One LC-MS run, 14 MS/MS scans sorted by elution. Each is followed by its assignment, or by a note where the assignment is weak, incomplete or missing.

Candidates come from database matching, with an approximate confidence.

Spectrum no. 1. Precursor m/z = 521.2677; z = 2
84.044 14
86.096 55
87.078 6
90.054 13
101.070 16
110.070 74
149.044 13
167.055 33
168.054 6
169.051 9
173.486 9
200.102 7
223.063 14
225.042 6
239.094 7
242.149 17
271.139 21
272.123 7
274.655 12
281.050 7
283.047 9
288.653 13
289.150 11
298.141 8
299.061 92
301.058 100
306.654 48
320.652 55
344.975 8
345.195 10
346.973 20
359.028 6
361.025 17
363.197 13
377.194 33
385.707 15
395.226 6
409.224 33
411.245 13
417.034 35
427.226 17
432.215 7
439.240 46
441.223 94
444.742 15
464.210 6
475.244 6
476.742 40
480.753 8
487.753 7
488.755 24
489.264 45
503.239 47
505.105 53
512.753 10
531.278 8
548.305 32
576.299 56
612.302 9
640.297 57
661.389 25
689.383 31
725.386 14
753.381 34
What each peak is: 84.04 = imm. Q-NH3, 86.10 = imm. L/I, 90.05 = y1, 101.07 = imm. Q, 110.07 = imm. H, 271.14 = y3-H2O, 272.12 = y3-NH3, 289.15 = y3, 320.65 = b5++, 377.19 = b6++, 432.22 = b7-H2O++, 439.24 = b4-CH4SO, 441.22 = b7++, 475.24 = a4, 476.74 = b8++, 489.26 = p-CH4SO++, 503.24 = b4, 512.75 = p-NH3++, 576.30 = b5-CH4SO, 612.30 = a5, 640.30 = b5, 689.38 = b6-CH4SO, 725.39 = a6, 753.38 = b6
Likeliest peptide: RM(+15.99)AQHLQAA
Reliability: confident, 99%
Other possibilities: none found
Modified residues: oxidation on M2
Calculated monoisotopic mass: 1040.5185 Da
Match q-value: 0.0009
Order taken from the database: R1-Q4

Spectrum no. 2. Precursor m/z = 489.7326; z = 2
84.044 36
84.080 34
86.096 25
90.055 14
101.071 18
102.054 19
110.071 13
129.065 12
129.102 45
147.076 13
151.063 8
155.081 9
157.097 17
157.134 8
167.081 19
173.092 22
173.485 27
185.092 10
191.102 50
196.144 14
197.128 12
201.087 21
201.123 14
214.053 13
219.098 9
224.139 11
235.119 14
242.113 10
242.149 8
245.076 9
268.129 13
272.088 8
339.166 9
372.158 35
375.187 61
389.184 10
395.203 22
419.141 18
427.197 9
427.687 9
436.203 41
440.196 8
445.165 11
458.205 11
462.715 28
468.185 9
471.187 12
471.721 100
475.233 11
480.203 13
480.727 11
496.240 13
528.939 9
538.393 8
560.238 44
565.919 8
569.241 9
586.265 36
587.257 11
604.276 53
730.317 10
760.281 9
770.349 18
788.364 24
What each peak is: 84.04 = imm. Q-NH3, 86.10 = imm. L/I, 90.06 = y1, 101.07 = a1, 173.09 = y2-H2O, 191.10 = y2, 224.14 = b2-H2O, 242.15 = b2, 372.16 = b3-NH3, 375.19 = y4, 389.18 = b3, 458.21 = b4-H2O, 480.73 = p-H2O++, 586.27 = b5-H2O, 604.28 = b5, 770.35 = b7-H2O, 788.36 = b7
Likeliest peptide: QLM(+15.99)SQPSTA
Reliability: confident, 99%
Other possibilities: none found
Modified residues: oxidation on M3
Calculated monoisotopic mass: 977.4488 Da
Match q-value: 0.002
Order taken from the database: Q1-L2, S4-Q5, P6-S7

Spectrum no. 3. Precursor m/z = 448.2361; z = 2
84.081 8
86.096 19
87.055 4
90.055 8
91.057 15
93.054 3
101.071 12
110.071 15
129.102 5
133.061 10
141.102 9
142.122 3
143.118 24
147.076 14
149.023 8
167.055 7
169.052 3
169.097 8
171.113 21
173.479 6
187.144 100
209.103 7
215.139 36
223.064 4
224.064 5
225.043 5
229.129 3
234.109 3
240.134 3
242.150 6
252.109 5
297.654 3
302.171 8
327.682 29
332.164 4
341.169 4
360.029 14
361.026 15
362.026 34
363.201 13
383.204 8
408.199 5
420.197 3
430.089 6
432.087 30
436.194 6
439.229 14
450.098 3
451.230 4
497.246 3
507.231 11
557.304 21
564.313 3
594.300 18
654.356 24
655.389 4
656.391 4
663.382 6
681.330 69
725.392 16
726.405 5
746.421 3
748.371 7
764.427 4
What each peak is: 86.10 = imm. L/I, 87.06 = imm. N, 110.07 = imm. H, 187.14 = a2, 215.14 = b2, 297.65 = y6++, 302.17 = b3, 332.16 = y7-H2O++, 341.17 = y7++, 383.20 = y4, 420.20 = internal PNHA, 436.19 = internal SPNH, 439.23 = p-H2O++, 497.25 = y5, 594.30 = y6, 681.33 = y7
Likeliest peptide: TLSPNHAGV
Reliability: confident, 99%
Other possibilities: none found
Modified residues: none
Calculated monoisotopic mass: 894.4559 Da
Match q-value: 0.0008
Order taken from the database: T1-L2, H6-V9

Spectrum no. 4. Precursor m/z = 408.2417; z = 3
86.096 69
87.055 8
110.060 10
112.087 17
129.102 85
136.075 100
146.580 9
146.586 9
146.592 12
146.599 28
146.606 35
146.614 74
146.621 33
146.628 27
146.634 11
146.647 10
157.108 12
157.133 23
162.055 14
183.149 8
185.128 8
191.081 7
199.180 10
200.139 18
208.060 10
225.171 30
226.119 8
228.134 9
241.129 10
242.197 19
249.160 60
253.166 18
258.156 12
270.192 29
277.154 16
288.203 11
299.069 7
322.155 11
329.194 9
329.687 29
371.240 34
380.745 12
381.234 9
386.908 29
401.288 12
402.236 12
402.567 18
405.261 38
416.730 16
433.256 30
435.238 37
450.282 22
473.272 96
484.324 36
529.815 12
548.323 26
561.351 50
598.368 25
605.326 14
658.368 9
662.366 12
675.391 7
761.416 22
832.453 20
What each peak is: 86.10 = imm. L/I, 87.06 = imm. N, 112.09 = imm. R-NH3, 136.08 = imm. Y, 242.20 = a2, 253.17 = b2-NH3, 258.16 = y2-CH4SO, 270.19 = b2, 322.16 = y2, 329.19 = b5-H2O++, 329.69 = b5-NH3++, 371.24 = y3-CH4SO, 386.91 = p-CH4SO+++, 402.24 = p-H2O+++, 402.57 = p-NH3+++, 405.26 = a3, 433.26 = b3, 435.24 = y3, 484.32 = y4-CH4SO, 548.32 = y4, 561.35 = b4, 598.37 = y5-CH4SO, 658.37 = b5-NH3, 662.37 = y5, 675.39 = b5
Likeliest peptide: RLYKNIIRM(+15.99)
Reliability: confident, 99%
Other possibilities: none found
Modified residues: oxidation on M9
Calculated monoisotopic mass: 1221.7016 Da
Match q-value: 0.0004
Order taken from the database: R1-L2, R8-M9

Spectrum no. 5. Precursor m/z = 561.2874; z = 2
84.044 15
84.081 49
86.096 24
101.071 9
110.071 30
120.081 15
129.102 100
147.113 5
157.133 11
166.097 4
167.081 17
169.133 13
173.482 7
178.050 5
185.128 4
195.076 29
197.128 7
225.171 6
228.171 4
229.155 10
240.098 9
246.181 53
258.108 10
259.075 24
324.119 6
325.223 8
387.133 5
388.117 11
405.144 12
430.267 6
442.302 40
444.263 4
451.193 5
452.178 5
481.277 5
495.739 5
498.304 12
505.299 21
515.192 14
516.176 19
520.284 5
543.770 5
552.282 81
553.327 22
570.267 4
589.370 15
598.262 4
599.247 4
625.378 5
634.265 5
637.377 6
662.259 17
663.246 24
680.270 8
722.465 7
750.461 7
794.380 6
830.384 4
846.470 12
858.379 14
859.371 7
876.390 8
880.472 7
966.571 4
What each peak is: 84.04 = imm. E-H2O, 84.08 = imm. K-NH3, 101.07 = a1, 120.08 = imm. F, 169.13 = internal PV-CO, 197.13 = internal PV, 228.17 = y2-H2O, 229.16 = y2-NH3, 240.10 = internal EQ-H2O, 246.18 = y2, 258.11 = internal EQ, 259.08 = b2-NH3, 325.22 = internal PVK, 387.13 = b3-H2O, 388.12 = b3-NH3, 405.14 = b3, 442.30 = y4, 515.19 = b4-H2O, 516.18 = b4-NH3, 552.28 = p-H2O++, 589.37 = y5, 662.26 = b5-H2O, 663.25 = b5-NH3, 680.27 = b5, 846.47 = y7, 858.38 = b7-H2O, 859.37 = b7-NH3, 876.39 = b7
Likeliest peptide: QM(+15.99)EQFPVKV
Reliability: confident, 99%
Other possibilities: none found
Modified residues: oxidation on M2
Calculated monoisotopic mass: 1120.5587 Da
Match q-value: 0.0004
Order taken from the database: Q1-M2, P6-V7, K8-V9

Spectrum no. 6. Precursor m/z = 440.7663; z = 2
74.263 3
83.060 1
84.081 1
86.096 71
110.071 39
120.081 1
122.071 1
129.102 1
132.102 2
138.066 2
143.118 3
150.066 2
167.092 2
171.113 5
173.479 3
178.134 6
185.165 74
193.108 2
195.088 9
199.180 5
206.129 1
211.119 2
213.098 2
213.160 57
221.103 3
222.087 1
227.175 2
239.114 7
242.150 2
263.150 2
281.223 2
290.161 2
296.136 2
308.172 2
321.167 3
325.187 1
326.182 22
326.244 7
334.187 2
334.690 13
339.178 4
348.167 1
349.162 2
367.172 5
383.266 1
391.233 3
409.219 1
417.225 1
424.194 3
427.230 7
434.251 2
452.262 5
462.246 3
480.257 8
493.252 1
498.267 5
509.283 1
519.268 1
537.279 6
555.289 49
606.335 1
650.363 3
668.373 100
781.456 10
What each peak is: 86.10 = imm. L/I, 110.07 = imm. H, 132.10 = y1, 167.09 = internal HG-CO, 171.11 = y2-H2O, 185.17 = a2, 195.09 = internal HG, 199.18 = internal LL-CO, 211.12 = internal TH-CO, 213.16 = b2, 221.10 = internal TH-H2O, 227.18 = internal LL, 239.11 = internal TH, 242.15 = internal LGA, 296.14 = internal THG, 308.17 = y3-H2O, 326.18 = y3, 326.24 = b3, 334.69 = y7++, 367.17 = internal GATH, 383.27 = b4, 391.23 = y8++, 409.22 = y4-H2O, 427.23 = y4, 480.26 = y5-H2O, 498.27 = y5, 537.28 = y6-H2O, 555.29 = y6, 650.36 = y7-H2O, 668.37 = y7, 781.46 = y8
Likeliest peptide: VLLGATHGL
Reliability: confident, 99%
Other possibilities: none found
Modified residues: none
Calculated monoisotopic mass: 879.5178 Da
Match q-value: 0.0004
Order taken from the database: H7-G8

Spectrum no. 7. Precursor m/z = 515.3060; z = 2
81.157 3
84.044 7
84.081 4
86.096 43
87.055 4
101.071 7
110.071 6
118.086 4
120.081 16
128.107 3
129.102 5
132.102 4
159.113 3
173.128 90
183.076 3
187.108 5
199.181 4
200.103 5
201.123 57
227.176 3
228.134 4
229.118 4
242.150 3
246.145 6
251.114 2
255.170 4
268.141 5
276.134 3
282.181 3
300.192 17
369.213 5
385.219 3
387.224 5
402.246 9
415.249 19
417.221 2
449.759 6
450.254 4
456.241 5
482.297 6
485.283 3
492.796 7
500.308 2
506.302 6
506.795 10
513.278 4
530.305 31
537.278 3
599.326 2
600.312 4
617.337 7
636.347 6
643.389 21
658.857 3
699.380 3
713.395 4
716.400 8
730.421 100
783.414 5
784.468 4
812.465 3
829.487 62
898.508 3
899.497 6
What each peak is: 84.04 = imm. Q-NH3, 86.10 = imm. L/I, 87.06 = imm. N, 101.07 = imm. Q, 132.10 = y1, 159.11 = internal VS-CO, 173.13 = a2, 187.11 = internal VS, 201.12 = b2, 228.13 = y2-H2O, 229.12 = y2-NH3, 242.15 = internal IQ, 246.15 = y2, 282.18 = b3-H2O, 300.19 = b3, 369.21 = b4-H2O, 385.22 = y3-NH3, 387.22 = b4, 402.25 = y3, 415.25 = y7++, 449.76 = b8++, 482.30 = b5-H2O, 485.28 = internal SIQR, 500.31 = b5, 506.30 = p-H2O++, 506.80 = p-NH3++, 513.28 = y4-NH3, 530.31 = y4, 643.39 = y5, 713.40 = y6-NH3, 730.42 = y6, 784.47 = b7, 812.47 = y7-NH3, 829.49 = y7, 898.51 = b8
Likeliest peptide: SLVSIQRNL
Reliability: confident, 99%
Other possibilities: none found
Modified residues: none
Calculated monoisotopic mass: 1028.5978 Da
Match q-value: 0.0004
Order taken from the database: S1-L2

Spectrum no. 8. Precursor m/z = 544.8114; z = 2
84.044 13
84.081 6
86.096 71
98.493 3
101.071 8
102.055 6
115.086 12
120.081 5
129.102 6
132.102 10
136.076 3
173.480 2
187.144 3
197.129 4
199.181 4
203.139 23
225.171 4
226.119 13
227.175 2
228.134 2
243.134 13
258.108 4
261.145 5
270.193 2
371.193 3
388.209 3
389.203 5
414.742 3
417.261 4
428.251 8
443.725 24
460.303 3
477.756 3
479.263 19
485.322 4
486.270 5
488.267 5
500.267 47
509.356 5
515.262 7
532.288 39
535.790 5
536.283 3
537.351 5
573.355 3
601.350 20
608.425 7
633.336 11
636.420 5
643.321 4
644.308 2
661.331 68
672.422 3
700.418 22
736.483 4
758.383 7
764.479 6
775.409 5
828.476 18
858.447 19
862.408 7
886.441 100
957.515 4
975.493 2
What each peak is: 84.04 = imm. E-H2O, 86.10 = imm. L/I, 101.07 = imm. Q, 102.06 = imm. E, 132.10 = y1, 243.13 = y2-H2O, 261.15 = y2, 371.19 = y3-H2O, 389.20 = y3, 414.74 = b7++, 479.26 = b8++, 488.27 = b4, 537.35 = b5-CH4SO, 573.36 = a5, 601.35 = b5, 636.42 = b6-CH4SO, 672.42 = a6, 700.42 = b6, 764.48 = b7-CH4SO, 828.48 = b7, 957.52 = b8
Likeliest peptide: RM(+15.99)ALLVQEL
Reliability: confident, 99%
Other possibilities: none found
Modified residues: oxidation on M2
Calculated monoisotopic mass: 1087.6060 Da
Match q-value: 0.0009
Order taken from the database: R1-L4
Likely interfering peptide: RLFDEPQLA [z=2] - 203.14 = y2, 270.19 = b2, 417.26 = b3, 428.25 = y4, 532.29 = b4, 661.33 = b5, 758.38 = b6, 886.44 = b7

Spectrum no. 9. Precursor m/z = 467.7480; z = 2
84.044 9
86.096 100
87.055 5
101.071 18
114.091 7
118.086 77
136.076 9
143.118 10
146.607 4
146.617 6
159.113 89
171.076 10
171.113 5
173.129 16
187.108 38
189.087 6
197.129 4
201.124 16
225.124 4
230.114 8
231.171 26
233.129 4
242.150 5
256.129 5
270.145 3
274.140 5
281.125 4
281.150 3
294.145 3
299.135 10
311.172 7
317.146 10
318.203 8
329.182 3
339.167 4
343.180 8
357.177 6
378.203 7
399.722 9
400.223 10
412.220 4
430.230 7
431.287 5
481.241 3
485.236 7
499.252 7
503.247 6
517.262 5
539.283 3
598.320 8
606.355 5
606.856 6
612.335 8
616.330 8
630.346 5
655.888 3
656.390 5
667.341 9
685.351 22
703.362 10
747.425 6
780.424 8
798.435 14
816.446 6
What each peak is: 84.04 = imm. E-H2O, 86.10 = imm. L/I, 118.09 = y1, 136.08 = imm. Y, 143.12 = a2, 171.11 = b2, 242.15 = b3, 281.15 = y2, 311.17 = b4-H2O, 329.18 = b4, 378.20 = y3, 539.28 = b6-H2O
Likeliest peptide: GLASVEPYV
Reliability: leaning, 80%
Other possibilities: LSQDLPYV [doubtful, 20%]

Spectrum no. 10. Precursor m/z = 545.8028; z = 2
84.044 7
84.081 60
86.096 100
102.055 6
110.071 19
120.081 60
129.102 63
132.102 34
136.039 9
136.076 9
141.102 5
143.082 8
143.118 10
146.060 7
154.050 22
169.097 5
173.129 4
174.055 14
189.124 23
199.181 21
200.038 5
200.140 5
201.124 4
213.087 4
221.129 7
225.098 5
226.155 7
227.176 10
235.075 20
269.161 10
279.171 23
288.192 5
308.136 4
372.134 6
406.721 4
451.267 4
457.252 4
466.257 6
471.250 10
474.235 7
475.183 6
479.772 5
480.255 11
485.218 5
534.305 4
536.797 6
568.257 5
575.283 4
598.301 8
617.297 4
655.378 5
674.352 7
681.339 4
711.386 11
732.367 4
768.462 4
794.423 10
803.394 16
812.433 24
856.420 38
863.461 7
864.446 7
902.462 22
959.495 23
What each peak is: 86.10 = imm. L/I, 110.07 = imm. H, 120.08 = imm. F, 132.10 = y1, 173.13 = internal LS-CO, 199.18 = a2, 201.12 = internal LS, 225.10 = internal SH, 227.18 = b2, 279.17 = y2, 372.13 = internal SHM(+15.99), 406.72 = b7++, 451.27 = b4, 471.25 = b8-H2O++, 480.26 = b8++, 485.22 = internal LSHM(+15.99), 534.31 = b5-CH4SO, 536.80 = p-H2O++, 598.30 = b5, 711.39 = b6, 794.42 = b7-H2O, 812.43 = b7, 959.50 = b8
Likeliest peptide: LLSHM(+15.99)ITFL
Reliability: confident, 99%
Other possibilities: none found
Modified residues: oxidation on M5
Calculated monoisotopic mass: 1089.5893 Da
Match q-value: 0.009
Order taken from the database: S3-H4

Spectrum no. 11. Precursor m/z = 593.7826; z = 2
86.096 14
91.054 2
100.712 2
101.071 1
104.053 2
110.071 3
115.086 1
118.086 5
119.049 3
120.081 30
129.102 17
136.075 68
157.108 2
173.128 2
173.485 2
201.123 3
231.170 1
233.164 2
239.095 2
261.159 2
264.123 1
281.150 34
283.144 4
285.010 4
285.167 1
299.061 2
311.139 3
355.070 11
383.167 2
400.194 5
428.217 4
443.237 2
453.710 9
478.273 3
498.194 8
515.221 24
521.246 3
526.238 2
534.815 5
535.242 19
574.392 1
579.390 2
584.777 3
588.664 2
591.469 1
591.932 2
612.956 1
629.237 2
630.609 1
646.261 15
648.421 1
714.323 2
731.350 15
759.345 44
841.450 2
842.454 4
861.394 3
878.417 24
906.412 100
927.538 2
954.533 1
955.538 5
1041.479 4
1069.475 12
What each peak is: 86.10 = imm. L/I, 101.07 = imm. Q, 104.05 = imm. M, 118.09 = y1, 120.08 = imm. F, 136.08 = imm. Y, 233.16 = internal LF-CO, 261.16 = internal LF, 281.15 = y2, 283.14 = internal FY-CO, 285.17 = b2, 311.14 = internal FY, 383.17 = b3-NH3, 400.19 = b3, 428.22 = y3, 453.71 = b7++, 498.19 = b4-NH3, 515.22 = b4, 526.24 = b8-H2O++, 535.24 = b8++, 584.78 = p-H2O++, 629.24 = b5-NH3, 646.26 = b5, 731.35 = a6, 759.35 = b6, 878.42 = a7, 906.41 = b7, 1041.48 = a8, 1069.48 = b8
Likeliest peptide: RQDDMLFYV
Reliability: confident, 99%
Other possibilities: none found
Modified residues: none
Calculated monoisotopic mass: 1185.5488 Da
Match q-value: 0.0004
Order taken from the database: R1-Q2

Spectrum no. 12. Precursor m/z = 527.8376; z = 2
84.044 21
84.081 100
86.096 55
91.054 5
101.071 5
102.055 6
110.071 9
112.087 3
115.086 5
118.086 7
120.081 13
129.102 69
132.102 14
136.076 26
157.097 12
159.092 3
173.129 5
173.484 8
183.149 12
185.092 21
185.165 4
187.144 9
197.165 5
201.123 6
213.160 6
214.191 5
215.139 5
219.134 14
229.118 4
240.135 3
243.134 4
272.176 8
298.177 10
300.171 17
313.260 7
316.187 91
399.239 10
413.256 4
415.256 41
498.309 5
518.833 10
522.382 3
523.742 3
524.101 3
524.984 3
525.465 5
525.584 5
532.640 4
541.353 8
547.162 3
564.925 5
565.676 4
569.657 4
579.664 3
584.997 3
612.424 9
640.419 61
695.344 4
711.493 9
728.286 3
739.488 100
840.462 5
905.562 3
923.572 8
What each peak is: 84.08 = imm. K-NH3, 86.10 = imm. L/I, 132.10 = y1, 157.10 = internal PS-CO, 159.09 = imm. W, 185.09 = internal PS, 185.17 = internal LV-CO, 201.12 = y2-H2O, 213.16 = internal LV, 214.19 = a2, 219.13 = y2, 272.18 = internal IW-CO, 298.18 = y3-H2O, 300.17 = internal IW, 316.19 = y3, 399.24 = internal WLV, 413.26 = internal IWL, 415.26 = y4, 498.31 = internal WLVV, 518.83 = p-H2O++, 541.35 = b4, 612.42 = a5, 640.42 = b5, 711.49 = a6, 739.49 = b6, 905.56 = b8-H2O, 923.57 = b8
Likeliest peptide: KIWLVVPSL
Reliability: confident, 99%
Other possibilities: none found
Modified residues: none
Calculated monoisotopic mass: 1053.6587 Da
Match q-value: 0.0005
Order taken from the database: K1-L4

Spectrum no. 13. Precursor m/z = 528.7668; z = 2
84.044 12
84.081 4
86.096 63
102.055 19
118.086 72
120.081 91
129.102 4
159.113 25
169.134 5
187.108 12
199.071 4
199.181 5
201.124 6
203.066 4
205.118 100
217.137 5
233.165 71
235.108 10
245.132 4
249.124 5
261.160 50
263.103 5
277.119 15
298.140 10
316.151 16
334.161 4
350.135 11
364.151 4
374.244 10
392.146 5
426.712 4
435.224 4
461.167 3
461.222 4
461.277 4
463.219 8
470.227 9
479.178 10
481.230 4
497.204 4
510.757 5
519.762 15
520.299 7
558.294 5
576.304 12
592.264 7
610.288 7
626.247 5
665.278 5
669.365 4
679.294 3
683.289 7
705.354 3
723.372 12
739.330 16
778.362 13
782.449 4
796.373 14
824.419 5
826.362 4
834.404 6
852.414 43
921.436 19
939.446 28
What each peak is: 84.04 = imm. E-H2O, 86.10 = imm. L/I, 102.06 = imm. E, 118.09 = y1, 120.08 = imm. F, 187.11 = y2-H2O, 201.12 = internal IS, 203.07 = internal SD, 205.12 = y2, 233.17 = a2, 235.11 = internal DF-CO, 249.12 = internal FE-CO, 261.16 = b2, 263.10 = internal DF, 277.12 = internal FE, 316.15 = y3-H2O, 334.16 = y3, 350.14 = internal SDF, 364.15 = internal FES, 374.24 = b3, 392.15 = internal DFE, 461.28 = b4, 463.22 = y4-H2O, 479.18 = internal SDFE, 481.23 = y4, 519.76 = p-H2O++, 558.29 = b5-H2O, 576.30 = b5, 665.28 = y6-H2O, 683.29 = y6, 705.35 = b6-H2O, 723.37 = b6, 778.36 = y7-H2O, 796.37 = y7, 824.42 = a7, 834.40 = b7-H2O, 852.41 = b7, 921.44 = b8-H2O, 939.45 = b8
Likeliest peptide: FIISDFESV
Reliability: confident, 99%
Other possibilities: none found
Modified residues: none
Calculated monoisotopic mass: 1055.5175 Da
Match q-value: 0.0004
Order taken from the database: F1-I2

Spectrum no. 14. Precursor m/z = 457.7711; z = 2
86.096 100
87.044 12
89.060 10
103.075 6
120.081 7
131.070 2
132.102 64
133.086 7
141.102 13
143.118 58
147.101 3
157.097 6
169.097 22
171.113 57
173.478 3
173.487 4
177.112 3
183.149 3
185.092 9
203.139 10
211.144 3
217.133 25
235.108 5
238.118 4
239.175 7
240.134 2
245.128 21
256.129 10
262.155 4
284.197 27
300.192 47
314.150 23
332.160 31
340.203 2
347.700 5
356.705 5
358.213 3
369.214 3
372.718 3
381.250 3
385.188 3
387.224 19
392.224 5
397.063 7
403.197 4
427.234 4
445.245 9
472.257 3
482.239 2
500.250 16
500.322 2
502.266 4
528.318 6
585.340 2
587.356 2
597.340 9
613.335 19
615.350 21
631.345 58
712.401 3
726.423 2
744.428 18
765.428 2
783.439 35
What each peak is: 86.10 = imm. L/I, 120.08 = imm. F, 132.10 = y1, 141.10 = internal PA-CO, 143.12 = a2, 157.10 = internal SP-CO, 169.10 = internal PA, 171.11 = b2, 183.15 = internal LP-CO, 185.09 = internal SP, 203.14 = y2, 211.14 = internal LP, 217.13 = internal PF-CO, 235.11 = internal FS, 238.12 = internal SPA-H2O, 245.13 = internal PF, 256.13 = internal SPA, 284.20 = b3, 300.19 = y3, 314.15 = internal PFS-H2O, 332.16 = internal PFS, 358.21 = internal LPF, 369.21 = y4-H2O, 381.25 = b4, 387.22 = y4, 403.20 = internal FSPA, 445.25 = internal LPFS, 500.25 = internal PFSPA, 500.32 = a5, 528.32 = b5, 587.36 = a6, 597.34 = b6-H2O, 613.34 = y6-H2O, 615.35 = b6, 631.35 = y6, 712.40 = b7, 726.42 = y7-H2O, 744.43 = y7, 765.43 = b8-H2O, 783.44 = b8
Likeliest peptide: AVLPFSPAL
Reliability: confident, 99%
Other possibilities: none found
Modified residues: none
Calculated monoisotopic mass: 913.5273 Da
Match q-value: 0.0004
Order taken from the database: A1-V2

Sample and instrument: The origin of the sample is Homo sapiens. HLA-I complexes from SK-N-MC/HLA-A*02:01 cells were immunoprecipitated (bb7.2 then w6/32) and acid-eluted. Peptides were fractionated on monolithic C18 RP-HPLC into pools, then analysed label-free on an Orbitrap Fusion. Recorded for this sample: run type: fraction series; strain: SK-N-MC expressing HLA-A*02:01; material: cells; health: Ewing sarcoma; treatment: interferon gamma; dose: 100 IU/mL; time: 24 h; extract: HLA class I peptides (bb7.2 immunoprecipitation); fraction: 10. Prep note: protease digestion skipped. Spectra were acquired by HCD fragmentation; the instrument was Orbitrap Fusion.